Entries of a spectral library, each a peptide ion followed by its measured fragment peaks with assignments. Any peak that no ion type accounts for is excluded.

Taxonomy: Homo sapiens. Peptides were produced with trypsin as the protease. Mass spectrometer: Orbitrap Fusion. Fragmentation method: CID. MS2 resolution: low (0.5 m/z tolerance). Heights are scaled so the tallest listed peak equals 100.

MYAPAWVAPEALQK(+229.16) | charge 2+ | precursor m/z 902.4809
376.20 | 11 = y1+
617.32 | 5 = y3+
719.92 | 100 = y11++
755.48 | 22 = y12++
791.35 | 6 = a7+
819.31 | 46 = b7+
890.35 | 35 = b8+
893.53 | 17 = prec-H2O++
914.43 | 84 = y6+
985.60 | 74 = y7+
1084.61 | 33 = y8+
1187.39 | 6 = b11+
1270.55 | 16 = y9+
1300.58 | 6 = b12+
1341.70 | 9 = y10+
1410.69 | 7 = b13-H2O+
1428.69 | 13 = b13+
1438.83 | 7 = y11+
P(correct): 90%

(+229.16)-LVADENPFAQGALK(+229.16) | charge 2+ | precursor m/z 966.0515
315.14 | 7 = a1+
343.14 | 18 = b1+
359.17 | 5 = y1-NH3+
376.27 | 29 = y1+
442.35 | 18 = b2+
485.25 | 5 = a3+
489.37 | 21 = y2+
513.25 | 13 = b3+
514.16 | 4 = b3+ isotope
560.47 | 4 = y3+
617.41 | 25 = y4+
618.22 | 10 = y4+ isotope
628.34 | 100 = b4+
629.28 | 41 = b4+ isotope
728.32 | 10 = y5-NH3+
757.33 | 18 = b5+
816.45 | 14 = y6+
843.57 | 4 = a6+
871.39 | 46 = b6+
950.62 | 7 = b7-H2O+
1060.54 | 58 = y8+
1174.52 | 15 = y9+
1186.45 | 9 = b9+
1286.74 | 24 = y10-NH3+ or a10+
1303.65 | 36 = y10+
1314.64 | 20 = b10+
1315.68 | 21 = b10+ isotope
1442.60 | 12 = b12+
1443.80 | 13 = b12+ isotope
1489.77 | 12 = y12+
1555.80 | 8 = b13+
P(correct): 99%

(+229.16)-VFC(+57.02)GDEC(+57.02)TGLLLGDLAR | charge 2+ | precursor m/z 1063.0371
329.09 | 8 = b1+
359.18 | 23 = y3+
476.22 | 17 = b2+
531.22 | 15 = y5+
608.14 | 7 = a3+
644.26 | 12 = y6+
757.42 | 12 = y7+
808.32 | 100 = b5+
927.47 | 25 = y9+
937.40 | 18 = b6+
1028.65 | 23 = y10+
1053.89 | 27 = prec-H2O++
1188.46 | 8 = y11+
1198.46 | 15 = b8+
1255.49 | 15 = b9+
1299.57 | 10 = y12-H2O+
1317.65 | 80 = y12+
1318.62 | 31 = y12+ isotope
1368.70 | 27 = b10+
1481.63 | 22 = b11+
1482.58 | 9 = b11+ isotope
1489.64 | 19 = y14+
1594.68 | 26 = b12+
1766.86 | 21 = b14+
1796.75 | 33 = y16+
P(correct): 99%

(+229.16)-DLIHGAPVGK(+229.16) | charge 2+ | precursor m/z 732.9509
345.12 | 22 = b1+
430.23 | 7 = a2+
433.25 | 19 = y2+
458.27 | 37 = b2+
459.26 | 3 = b2+ isotope
532.27 | 2 = y3+
543.33 | 12 = a3+
571.33 | 79 = b3+
572.34 | 5 = b3+ isotope
611.38 | 3 = y4-H2O+
629.40 | 100 = y4+
630.36 | 7 = y4+ isotope
680.46 | 9 = a4+
700.54 | 31 = y5+
701.51 | 7 = y5+ isotope
708.31 | 43 = b4+
709.35 | 4 = b4+ isotope
723.90 | 27 = prec-H2O++
737.39 | 2 = a5+
757.43 | 70 = y6+
758.39 | 7 = y6+ isotope
765.41 | 22 = b5+
808.42 | 11 = a6+
836.43 | 66 = b6+
837.35 | 7 = b6+ isotope
876.46 | 4 = y7-H2O+
894.47 | 89 = y7+
895.44 | 9 = y7+ isotope
1007.52 | 20 = y8+
1032.53 | 10 = b8+
1089.52 | 5 = b9+
1120.60 | 14 = y9+
1121.57 | 2 = y9+ isotope
P(correct): 99%